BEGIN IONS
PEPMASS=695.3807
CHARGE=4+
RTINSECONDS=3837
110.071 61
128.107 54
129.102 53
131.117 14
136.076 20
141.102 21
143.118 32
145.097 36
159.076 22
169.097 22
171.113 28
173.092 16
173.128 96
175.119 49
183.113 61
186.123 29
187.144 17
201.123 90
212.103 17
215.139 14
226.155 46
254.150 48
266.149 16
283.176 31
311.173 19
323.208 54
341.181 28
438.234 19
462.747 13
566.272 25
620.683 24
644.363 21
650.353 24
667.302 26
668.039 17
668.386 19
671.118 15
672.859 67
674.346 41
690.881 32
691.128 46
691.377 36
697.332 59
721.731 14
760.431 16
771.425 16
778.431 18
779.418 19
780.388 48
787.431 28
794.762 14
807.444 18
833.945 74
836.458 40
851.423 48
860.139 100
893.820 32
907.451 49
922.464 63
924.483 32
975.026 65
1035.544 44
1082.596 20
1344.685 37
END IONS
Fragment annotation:
175.12 y1
566.27 y4
907.45 y7
1035.54 y8
1344.69 y11
833.95 y14²⁺
975.03 y16²⁺
650.35 y16³⁺
721.73 y18³⁺
778.43 y20³⁺
807.44 y21³⁺
836.46 y22³⁺
860.14 y23³⁺
893.82 y24³⁺
201.12 b2
183.11 b2-H2O
254.15 b3-H2O
341.18 b4-H2O
173.13 a2
690.88 parent-H2O⁴⁺
691.13 parent-NH3⁴⁺
143.12 int GI-CO
145.10 int TA-CO
159.08 int AS
171.11 int GI
173.09 int TA
187.14 int IT-CO
215.14 int IT
226.16 int PK
283.18 int PK[Carbamidomethyl]
323.21 int PPK
438.23 int KPPD
136.08 immonium Y
691.38 parent-NH3⁴⁺ isotope
Leading candidate: VTASSGITIPK[Carbamidomethyl]PPKPPDKPLMPYMR 0.70

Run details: Origin (species): Homo sapiens. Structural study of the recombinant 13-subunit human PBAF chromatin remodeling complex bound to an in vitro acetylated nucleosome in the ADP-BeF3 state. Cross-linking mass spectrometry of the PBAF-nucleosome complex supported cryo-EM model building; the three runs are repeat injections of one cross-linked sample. Sample details: strain: Expi293F; material: purified recombinant PBAF complex bound to acetylated nucleosome; treatment: DSS cross-linking with ADP-BeF3. Proteins were proteolysed with trypsin. Instrument: Q Exactive, HCD.